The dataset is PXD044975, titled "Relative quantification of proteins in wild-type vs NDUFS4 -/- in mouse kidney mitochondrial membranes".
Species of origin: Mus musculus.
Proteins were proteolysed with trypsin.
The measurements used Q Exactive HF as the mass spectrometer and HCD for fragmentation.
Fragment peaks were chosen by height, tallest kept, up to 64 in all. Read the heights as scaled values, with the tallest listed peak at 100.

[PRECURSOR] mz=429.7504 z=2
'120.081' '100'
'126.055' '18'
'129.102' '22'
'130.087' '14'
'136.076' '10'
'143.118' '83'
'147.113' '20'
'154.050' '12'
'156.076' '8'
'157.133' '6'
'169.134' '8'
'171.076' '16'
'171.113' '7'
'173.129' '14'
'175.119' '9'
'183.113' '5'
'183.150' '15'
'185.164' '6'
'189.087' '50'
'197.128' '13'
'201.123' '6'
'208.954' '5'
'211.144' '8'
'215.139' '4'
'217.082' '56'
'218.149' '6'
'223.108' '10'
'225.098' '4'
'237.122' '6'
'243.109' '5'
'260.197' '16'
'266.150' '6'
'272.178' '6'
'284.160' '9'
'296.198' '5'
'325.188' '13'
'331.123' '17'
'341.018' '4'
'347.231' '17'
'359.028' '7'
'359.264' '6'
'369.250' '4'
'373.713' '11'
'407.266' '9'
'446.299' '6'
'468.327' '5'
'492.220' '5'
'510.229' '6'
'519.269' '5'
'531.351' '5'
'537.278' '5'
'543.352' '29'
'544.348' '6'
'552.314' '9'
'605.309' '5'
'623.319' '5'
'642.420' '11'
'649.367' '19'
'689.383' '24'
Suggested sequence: SEVPVSLK
Posterior probability: 99%
Modified residues: none
Precursor error: +0.5 ppm
Matched intensity: 33%
Species: Mus musculus
Measured neutral mass: 857.486 Da
Peptide ends: one end was not made by the enzyme
Stretches of unproven order: S1-E2
Assignments: y1-H2O = 129.10 | y1-NH3 = 130.09 | y1 = 147.11 | a2 = 189.09 | y4-NH3++ = 215.14 | b2 = 217.08 | y2 = 260.20 | int. PVS-H2O = 266.15 | y5++ = 272.18 | int. PVS = 284.16 | int. VPV = 296.20 | y3 = 347.23 | y4 = 446.30 | y5 = 543.35 | y6 = 642.42